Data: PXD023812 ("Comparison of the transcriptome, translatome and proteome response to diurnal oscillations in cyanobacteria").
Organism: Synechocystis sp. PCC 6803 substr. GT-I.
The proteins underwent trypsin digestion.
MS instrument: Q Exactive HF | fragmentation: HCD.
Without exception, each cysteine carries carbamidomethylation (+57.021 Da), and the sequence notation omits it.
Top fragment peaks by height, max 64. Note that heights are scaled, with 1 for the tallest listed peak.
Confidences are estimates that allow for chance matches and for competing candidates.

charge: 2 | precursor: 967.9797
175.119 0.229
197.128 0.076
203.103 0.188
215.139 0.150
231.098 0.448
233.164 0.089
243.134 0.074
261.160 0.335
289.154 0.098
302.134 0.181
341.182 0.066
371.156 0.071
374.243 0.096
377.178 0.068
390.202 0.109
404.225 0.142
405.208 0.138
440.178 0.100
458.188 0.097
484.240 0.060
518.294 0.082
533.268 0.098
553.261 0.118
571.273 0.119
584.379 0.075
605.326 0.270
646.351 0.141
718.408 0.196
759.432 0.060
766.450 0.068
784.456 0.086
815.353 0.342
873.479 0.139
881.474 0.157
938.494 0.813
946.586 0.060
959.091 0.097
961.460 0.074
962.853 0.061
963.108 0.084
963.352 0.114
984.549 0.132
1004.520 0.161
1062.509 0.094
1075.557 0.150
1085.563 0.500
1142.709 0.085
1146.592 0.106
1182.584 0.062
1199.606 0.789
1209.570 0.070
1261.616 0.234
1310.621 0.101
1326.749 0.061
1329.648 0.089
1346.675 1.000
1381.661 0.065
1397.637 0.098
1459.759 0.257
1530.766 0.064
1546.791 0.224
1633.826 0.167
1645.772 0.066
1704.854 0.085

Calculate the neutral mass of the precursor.
1933.945 Da, obtained as 2 × (m/z − 1.00728).

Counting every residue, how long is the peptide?
Number of residues: 17.

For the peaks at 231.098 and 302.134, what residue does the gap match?
gap=71.036; residue=alanine (A); residue mass=71.037

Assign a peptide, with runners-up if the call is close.
TEASSLFNFGYLSLTER, 99%

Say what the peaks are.
175.119: y1, 197.128: internal LT-H2O, 203.103: a2, 215.139: internal LT, 231.098: b2, 233.164: internal LF-CO, 261.160: internal LF, 302.134: b3, 371.156: b4-H2O, 405.208: y3, 458.188: b5-H2O, 518.294: y4, 571.273: b6-H2O, 605.326: y5, 718.408: y6, 881.474: y7, 938.494: y8, 1085.563: y9, 1182.584: y10-NH3, 1199.606: y10, 1329.648: y11-NH3, 1346.675: y11, 1459.759: y12, 1546.791: y13, 1633.826: y14, 1704.854: y15

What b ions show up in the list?
b2 and b3.